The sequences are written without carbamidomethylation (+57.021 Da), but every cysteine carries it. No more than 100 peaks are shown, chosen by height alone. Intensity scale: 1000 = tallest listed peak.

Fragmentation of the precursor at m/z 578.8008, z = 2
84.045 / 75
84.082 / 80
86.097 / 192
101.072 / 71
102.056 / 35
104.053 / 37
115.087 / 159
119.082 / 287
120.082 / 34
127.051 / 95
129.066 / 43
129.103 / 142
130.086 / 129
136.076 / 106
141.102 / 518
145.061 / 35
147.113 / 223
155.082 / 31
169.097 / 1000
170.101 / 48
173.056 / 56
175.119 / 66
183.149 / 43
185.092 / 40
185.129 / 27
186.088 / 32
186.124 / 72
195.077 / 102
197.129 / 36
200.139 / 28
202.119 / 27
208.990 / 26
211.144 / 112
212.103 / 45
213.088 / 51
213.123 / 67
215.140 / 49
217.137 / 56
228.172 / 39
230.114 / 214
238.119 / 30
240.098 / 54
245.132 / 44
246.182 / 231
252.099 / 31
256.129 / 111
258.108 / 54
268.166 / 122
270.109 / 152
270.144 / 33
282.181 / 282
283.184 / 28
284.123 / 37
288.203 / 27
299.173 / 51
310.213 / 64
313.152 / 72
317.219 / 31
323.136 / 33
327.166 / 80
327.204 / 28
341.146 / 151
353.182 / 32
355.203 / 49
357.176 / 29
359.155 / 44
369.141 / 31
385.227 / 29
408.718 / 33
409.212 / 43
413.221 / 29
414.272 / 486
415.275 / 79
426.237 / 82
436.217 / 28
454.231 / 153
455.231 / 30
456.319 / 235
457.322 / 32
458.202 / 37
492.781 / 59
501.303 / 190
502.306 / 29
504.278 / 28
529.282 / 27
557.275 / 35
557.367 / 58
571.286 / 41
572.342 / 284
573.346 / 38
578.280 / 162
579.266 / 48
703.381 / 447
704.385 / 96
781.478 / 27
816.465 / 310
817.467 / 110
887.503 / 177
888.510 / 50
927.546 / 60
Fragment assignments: {"147.113": "y1", "246.182": "y2", "317.219": "y3", "414.272": "y4", "501.303": "y5", "572.342": "y6", "703.381": "y7", "816.465": "y8", "887.503": "y9", "492.781": "y10²⁺", "173.056": "b2", "270.109": "b3", "341.146": "b4", "454.231": "b5", "129.103": "y1-H2O", "130.086": "y1-NH3", "228.172": "y2-H2O", "252.099": "b3-H2O", "323.136": "b4-H2O", "436.217": "b5-H2O", "145.061": "a2", "313.152": "a4", "426.237": "a5", "238.119": "ASP-H2O internal", "256.129": "ASP internal", "268.166": "PAV internal", "282.181": "PAL internal", "284.123": "DPA internal", "327.166": "ASPA internal", "413.221": "PALM internal", "84.082": "immonium K-NH3", "86.097": "immonium L/I", "104.053": "immonium M", "283.184": "PAL internal+i", "415.275": "y4+i", "455.231": "b5+i", "502.306": "y5+i", "573.346": "y6+i", "704.385": "y7+i", "817.467": "y8+i", "888.510": "y9+i"}
Best candidate: GDPALMASPAVK
Conf.: 99%
Chemical formula: C50H85N13O16S
Calculated mass: 1155.5958 Da
Error: -7.6 ppm
Share of listed intensity explained: 50%
Bond coverage: 10 of 11
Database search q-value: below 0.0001
Taxon: Felis catus
Neutral mass: 1155.587 Da
Stretches of unproven order: G1-D2

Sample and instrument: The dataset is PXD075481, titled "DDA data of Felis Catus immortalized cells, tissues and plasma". Sample species: Felis catus. Sample details: material: brain tissue; health: healthy. Protease used: trypsin. Run on Q Exactive HF, fragmented with HCD.